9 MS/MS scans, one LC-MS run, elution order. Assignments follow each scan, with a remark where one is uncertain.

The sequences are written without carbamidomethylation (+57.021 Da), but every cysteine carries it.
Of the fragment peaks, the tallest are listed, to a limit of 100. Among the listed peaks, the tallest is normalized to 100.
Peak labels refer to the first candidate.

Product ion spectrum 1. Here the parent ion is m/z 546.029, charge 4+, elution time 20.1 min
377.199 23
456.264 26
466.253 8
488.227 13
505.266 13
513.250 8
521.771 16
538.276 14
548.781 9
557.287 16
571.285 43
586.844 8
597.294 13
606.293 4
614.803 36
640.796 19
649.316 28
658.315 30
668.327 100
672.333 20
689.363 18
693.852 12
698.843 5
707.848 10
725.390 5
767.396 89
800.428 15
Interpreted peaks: 377.199 y3 +TEK; 505.266 y4 +Q; 668.327 y5 +Y; 767.396 y6 +V; 456.264 b4; 571.285 b5 +D; 672.333 b6 +T; 800.428 b7 +K; 521.771 b9^2 +NQ; 557.287 b10^2 +A; 614.803 b11^2 +D; 658.315 b12^2 +S; 707.848 b13^2 +V; 488.227 y4-NH3; 513.250 b9-NH3^2; 548.781 b10-NH3^2; 606.293 b11-NH3^2; 649.316 b12-H2O^2; 698.843 b13-H2O^2
Sequences that fit: {"RDAIDTKNQADSVVYQTEK": 0.99}
Formula: C91H149N27O35

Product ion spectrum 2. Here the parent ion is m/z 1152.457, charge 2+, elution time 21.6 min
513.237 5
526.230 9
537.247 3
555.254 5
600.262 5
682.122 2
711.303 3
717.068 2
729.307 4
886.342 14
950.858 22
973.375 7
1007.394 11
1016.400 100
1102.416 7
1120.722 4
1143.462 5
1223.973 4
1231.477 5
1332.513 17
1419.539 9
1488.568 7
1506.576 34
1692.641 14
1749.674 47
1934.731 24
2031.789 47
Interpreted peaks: 513.237 y4; 600.262 y5 +S; 729.307 y6 +E; 973.375 y8 +ED; 1102.416 y9 +E; 1231.477 y10 +E; 1332.513 y11 +T; 1419.539 y12 +S; 1506.576 y13 +S; 1692.641 y15 +GE; 1749.674 y16 +G; 1934.731 y19 +GGA; 2031.789 y20 +P; 1016.400 y20^2; 555.254 b8; 711.303 y6-H2O; 1488.568 y13-H2O; 1007.394 y20-H2O^2; 537.247 b8-H2O; 1143.462 precursor-H2O^2
Sequences that fit: {"SGGAPGGAGGESSTEEEDESHDEL": 0.99}
Formula: C89H134N26O46

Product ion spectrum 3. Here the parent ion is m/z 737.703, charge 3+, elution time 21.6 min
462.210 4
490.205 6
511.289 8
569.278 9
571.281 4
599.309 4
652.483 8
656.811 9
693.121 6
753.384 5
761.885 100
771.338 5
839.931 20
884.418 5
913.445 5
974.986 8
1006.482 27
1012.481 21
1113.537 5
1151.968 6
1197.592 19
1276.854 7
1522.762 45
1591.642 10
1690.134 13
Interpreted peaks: 569.278 y4; 771.338 y6 +SD; 884.418 y7 +L; 1012.481 y9 +GA; 1197.592 y11 +GK; 599.309 y11^2; 656.811 y12^2 +D; 1522.762 y14 +PI; 761.885 y14^2; 839.931 y16^2 +GV; 913.445 y17^2 +M(ox); 1006.482 y19^2 +DA; 753.384 y14-NH3^2; 511.289 internal PIDGK
Sequences that fit: {"VVDAM(ox)GVPIDGKGALSDHEQR as its M+1 isotope": 0.90}
Formula: C92H152N28O33S

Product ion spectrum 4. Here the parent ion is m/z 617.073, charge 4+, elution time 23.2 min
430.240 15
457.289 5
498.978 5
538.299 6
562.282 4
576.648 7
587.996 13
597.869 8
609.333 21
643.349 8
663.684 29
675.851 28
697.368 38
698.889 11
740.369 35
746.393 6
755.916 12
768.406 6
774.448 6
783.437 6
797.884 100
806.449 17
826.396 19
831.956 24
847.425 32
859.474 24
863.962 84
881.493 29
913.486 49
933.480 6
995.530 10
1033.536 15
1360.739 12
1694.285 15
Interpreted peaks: 597.869 y9^2; 698.889 y11^2 +SD; 755.916 y12^2 +N; 806.449 y13^2 +T; 863.962 y14^2 +D; 913.486 y15^2 +V; 609.333 y15^3; 663.684 y16^3 +Y; 697.368 y17^3 +T; 774.448 y13-CH4SO^2; 831.956 y14-CH4SO^2; 881.493 y15-CH4SO^2
Sequences that fit: {"FDITYVDTNSDKKRPIM(ox)IHR": 0.90}
Formula: C108H173N31O33S

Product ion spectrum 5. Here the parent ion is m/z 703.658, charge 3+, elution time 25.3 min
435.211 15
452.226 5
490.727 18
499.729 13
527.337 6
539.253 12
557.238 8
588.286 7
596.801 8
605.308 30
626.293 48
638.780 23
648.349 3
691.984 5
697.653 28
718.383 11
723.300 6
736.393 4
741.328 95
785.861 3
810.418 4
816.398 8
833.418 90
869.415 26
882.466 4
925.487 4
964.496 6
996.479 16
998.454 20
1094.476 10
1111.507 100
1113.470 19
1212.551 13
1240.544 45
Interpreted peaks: 869.415 y7; 435.211 y7^2; 998.454 y8 +E; 499.729 y8^2; 1111.507 b10; 1240.544 b11 +E; 490.727 y8-H2O^2; 1212.551 a11; 697.653 precursor-H2O^3
Sequences that fit: {"GLIGATHDWCEAFDTYPR": 0.60, "another sequence or form": 0.40}

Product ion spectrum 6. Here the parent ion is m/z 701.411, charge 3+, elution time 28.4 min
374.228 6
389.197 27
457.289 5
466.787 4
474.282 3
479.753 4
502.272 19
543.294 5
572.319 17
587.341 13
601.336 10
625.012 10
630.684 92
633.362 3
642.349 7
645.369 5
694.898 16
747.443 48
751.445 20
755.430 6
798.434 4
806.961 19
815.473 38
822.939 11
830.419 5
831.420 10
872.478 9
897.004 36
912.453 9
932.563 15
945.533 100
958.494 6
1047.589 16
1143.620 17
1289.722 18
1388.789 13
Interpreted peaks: 747.443 y6; 374.228 y6^2; 932.563 y8 +GK; 466.787 y8^2; 1047.589 y9 +D; 1289.722 y11 +NK; 645.369 y11^2; 1388.789 y12 +V; 694.898 y12^2; 751.445 y13^2 +I; 815.473 y14^2 +Q; 897.004 y15^2 +Y; 945.533 y16^2 +P; 601.336 b5; 633.362 y5-NH3; 806.961 y14-NH3^2; 502.272 internal PYQI
Sequences that fit: {"LVPYQIVNKDGKPYIQVK": 0.99}
Formula: C99H160N24O26

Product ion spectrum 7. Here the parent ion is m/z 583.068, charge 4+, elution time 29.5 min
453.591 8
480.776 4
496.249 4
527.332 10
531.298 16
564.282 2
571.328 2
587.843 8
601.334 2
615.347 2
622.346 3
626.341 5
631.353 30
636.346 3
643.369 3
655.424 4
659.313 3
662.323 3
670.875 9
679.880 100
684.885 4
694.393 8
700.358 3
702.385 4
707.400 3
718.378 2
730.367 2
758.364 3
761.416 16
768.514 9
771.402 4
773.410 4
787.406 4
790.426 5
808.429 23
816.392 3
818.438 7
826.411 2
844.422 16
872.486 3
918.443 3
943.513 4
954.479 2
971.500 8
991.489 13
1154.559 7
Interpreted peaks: 643.369 y5; 790.426 y6 +F; 480.776 y8^2 +AV; 531.298 y9^2 +T; 587.843 y10^2 +I; 631.353 y11^2 +S; 679.880 y12^2 +P; 453.591 y12^3; 761.416 y13^2 +Y; 818.438 y14^2 +N; 694.393 b7; 808.429 b8 +N; 971.500 b9 +Y; 626.341 y5-NH3; 773.410 y6-NH3; 872.486 y7-NH3; 943.513 y8-NH3; 622.346 y11-H2O^2; 670.875 y12-H2O^2; 564.282 b6-NH3; 954.479 b9-NH3; 991.489 b19-NH3^2
Sequences that fit: {"KPSPGNLNYPSITAVFPTNRR": 0.90}
Formula: C104H165N31O30 | Protein match: Subtilisin-like protease SBT1.6 (SBT1.6, O49607)

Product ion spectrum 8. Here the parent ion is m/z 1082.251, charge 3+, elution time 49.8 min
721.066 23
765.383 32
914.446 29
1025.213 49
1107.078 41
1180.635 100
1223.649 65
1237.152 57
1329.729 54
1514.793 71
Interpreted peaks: 1107.078 y20^2; 1180.635 y21^2 +F; 1237.152 y22^2 +I; 1329.729 b13; 1223.649 b23^2
Sequences that fit: {"TAADEVGKIFLIADDRIQGAVFDLPEEIAK": 0.60, "another sequence or form": 0.40}

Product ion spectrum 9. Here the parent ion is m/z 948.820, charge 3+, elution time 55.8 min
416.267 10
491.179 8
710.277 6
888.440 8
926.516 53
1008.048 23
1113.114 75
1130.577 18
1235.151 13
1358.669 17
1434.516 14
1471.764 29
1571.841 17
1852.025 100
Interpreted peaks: 416.267 y3 +IQR; 888.440 y7; 1130.577 y9 +EL; 1358.669 y11 +ID; 1471.764 y12 +L; 1852.025 y16; 926.516 y16^2; 1008.048 y17^2 +Y; 1113.114 y19^2 +PL; 1235.151 y21^2 +DE; 491.179 b4
Sequences that fit: {"(ac)-SM(ox)VDEPLYPIAVLIDELKNDDIQR": 0.90}
Formula: C125H202N30O43S

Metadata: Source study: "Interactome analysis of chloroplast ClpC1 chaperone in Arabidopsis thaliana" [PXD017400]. Origin (species): Arabidopsis thaliana. Sample conditions: material: rosette leaf, StrepTactin affinity eluate. Digested with trypsin. MS instrument: Q Exactive.